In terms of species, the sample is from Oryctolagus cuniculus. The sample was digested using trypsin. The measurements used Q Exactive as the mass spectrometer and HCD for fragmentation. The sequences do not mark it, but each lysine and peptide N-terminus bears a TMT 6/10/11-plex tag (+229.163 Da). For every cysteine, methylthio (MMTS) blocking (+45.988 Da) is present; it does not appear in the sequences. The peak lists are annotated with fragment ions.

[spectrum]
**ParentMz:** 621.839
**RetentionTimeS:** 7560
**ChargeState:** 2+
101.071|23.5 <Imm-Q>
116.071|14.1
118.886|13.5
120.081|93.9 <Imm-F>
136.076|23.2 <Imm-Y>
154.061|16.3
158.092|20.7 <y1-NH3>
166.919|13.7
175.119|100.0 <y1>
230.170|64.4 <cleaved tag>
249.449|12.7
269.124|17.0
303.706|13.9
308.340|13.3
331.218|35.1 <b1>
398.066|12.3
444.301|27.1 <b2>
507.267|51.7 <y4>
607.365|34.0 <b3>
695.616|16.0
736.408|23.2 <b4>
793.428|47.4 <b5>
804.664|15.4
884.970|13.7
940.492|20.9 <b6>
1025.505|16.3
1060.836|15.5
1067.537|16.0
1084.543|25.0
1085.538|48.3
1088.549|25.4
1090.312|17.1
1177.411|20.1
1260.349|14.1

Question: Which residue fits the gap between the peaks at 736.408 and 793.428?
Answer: The peaks are 57.020 apart, matching glycine (G) with residue mass 57.021.

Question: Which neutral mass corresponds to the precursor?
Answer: With 1.00728 as the proton mass, (m/z − 1.00728) × 2 = 1241.663 Da.

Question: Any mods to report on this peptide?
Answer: None to report.

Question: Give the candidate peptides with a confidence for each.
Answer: TLYEGFQR (0.99)

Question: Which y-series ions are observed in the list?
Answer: y1 and y4.